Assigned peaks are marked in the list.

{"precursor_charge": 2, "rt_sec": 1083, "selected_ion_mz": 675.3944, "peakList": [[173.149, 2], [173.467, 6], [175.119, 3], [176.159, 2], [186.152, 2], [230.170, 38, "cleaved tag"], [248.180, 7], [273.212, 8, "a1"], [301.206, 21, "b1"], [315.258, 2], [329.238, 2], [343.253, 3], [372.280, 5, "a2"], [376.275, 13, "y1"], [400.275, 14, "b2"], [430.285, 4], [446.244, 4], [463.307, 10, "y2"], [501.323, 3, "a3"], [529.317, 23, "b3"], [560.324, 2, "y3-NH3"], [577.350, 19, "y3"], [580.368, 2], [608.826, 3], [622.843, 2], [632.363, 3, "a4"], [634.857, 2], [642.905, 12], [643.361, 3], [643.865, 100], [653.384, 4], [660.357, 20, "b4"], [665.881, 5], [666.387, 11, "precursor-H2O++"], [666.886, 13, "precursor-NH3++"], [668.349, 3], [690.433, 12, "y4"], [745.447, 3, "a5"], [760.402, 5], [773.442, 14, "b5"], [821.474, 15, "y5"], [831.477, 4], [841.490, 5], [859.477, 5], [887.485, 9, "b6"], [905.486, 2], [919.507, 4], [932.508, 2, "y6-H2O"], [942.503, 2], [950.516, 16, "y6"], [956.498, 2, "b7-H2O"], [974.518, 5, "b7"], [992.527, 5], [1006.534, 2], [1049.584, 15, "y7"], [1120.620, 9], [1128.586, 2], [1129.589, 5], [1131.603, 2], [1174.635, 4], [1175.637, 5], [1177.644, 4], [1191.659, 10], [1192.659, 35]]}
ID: [TMT6plex]-AVEMINSK[TMT6plex]
How sure: 99%
PTMs: a TMT 6/10/11-plex tag on the N-terminus and a TMT 6/10/11-plex tag on K8; Chemical formula: C53[13C]8H106N12[15N]2O17S; Mass error: -3.5 ppm; Share of listed intensity explained: 51%; Protein match: Elongation factor G, mitochondrial (MEF1, G0SBX5); Location: 741-748; Taxon: Chaetomium thermophilum; Precursor neutral mass: 1348.774 Da; Order not shown by the fragments: none

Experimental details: Derived from Thermochaetoides thermophila. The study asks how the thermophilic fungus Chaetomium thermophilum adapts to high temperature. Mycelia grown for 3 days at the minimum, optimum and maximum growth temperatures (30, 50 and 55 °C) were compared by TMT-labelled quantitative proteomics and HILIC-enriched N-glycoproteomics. Sample details: strain: CGMCC 3.17990; material: mycelium; medium: CCM medium; time: 3 days growth; temperature: 30, 50 and 55 °C mixed in one TMT set; fraction: 7. The sample was digested using trypsin. Note that the data were acquired on Q Exactive Plus with HCD fragmentation.